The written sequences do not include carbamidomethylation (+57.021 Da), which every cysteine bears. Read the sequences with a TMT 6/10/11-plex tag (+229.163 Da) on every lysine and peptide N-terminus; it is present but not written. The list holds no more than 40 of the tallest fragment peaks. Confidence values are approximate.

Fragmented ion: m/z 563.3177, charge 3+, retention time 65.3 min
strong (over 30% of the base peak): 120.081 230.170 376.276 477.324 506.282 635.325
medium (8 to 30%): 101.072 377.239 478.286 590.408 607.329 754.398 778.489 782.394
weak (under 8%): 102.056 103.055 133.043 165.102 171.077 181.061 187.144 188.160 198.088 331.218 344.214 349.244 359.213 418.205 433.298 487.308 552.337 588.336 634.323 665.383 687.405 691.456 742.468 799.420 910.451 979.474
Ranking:
1. FEEFQSTLTK	99%
PTMs: only the fixed ones | Monoisotopic mass: 1686.9234 Da | Precursor mass error: +4.6 ppm | Bonds covered: 9 of 9 | From protein: Beta-taxilin (Txlnb, Q8VBT1) | Position in protein: 370-379 | Organism: Mus musculus | Observed mass: 1686.931 Da
Ion assignments: 635.325 is b3, 120.081 is Imm-F, 477.324 is y2, 230.170 is intact tag, 376.276 is y1, 506.282 is b2, 782.394 is b4, 607.329 is a3, 590.408 is y3, 101.072 is Imm-Q, 377.239 is b1, 754.398 is a4, 778.489 is y5, 478.286 is a2, 102.056 is Imm-E, 910.451 is b5, 691.456 is y4, 979.474 is b6-18, 349.244 is a1

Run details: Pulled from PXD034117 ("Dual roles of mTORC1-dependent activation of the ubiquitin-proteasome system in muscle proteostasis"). Derived from Mus musculus. Sample details: material: skeletal muscle. Cleavage enzyme: trypsin. Acquisition was done on Q Exactive HF.